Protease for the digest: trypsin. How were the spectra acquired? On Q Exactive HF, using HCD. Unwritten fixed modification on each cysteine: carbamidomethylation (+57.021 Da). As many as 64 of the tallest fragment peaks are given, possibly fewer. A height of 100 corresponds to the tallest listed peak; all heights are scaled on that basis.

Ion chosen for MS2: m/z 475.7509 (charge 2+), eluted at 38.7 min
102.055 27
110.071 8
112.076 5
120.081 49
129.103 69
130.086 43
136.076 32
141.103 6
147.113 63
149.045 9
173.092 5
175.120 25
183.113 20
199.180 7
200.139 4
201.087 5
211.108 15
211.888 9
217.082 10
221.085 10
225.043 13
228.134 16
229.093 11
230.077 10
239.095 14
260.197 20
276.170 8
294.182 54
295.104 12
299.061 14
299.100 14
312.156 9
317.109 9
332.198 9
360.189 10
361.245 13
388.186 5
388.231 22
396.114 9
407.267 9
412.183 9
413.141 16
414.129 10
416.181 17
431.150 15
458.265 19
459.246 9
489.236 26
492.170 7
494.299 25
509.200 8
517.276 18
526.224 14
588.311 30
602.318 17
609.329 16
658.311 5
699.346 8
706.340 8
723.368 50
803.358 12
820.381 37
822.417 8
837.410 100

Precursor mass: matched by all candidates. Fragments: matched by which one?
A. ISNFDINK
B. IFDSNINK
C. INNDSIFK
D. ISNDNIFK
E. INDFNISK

Choose C, INNDSIFK. Matches (b and y ions) = 2 for A, 2 for B, 8 for C, 4 for D and 4 for E.

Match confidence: 99%
Matched peaks: {"837.410": "y7", "129.103": "y1-H2O", "147.113": "y1", "294.182": "y2", "723.368": "y6", "120.081": "immonium F", "130.086": "y1-NH3", "820.381": "y7-NH3", "494.299": "y4", "609.329": "y5", "228.134": "b2", "211.108": "b2-NH3", "431.150": "internal NNDS", "299.100": "internal NDS-H2O", "526.224": "b5-H2O", "229.093": "internal NN", "230.077": "internal ND", "407.267": "y3", "317.109": "internal NDS", "276.170": "y2-H2O", "706.340": "y6-NH3", "200.139": "a2"}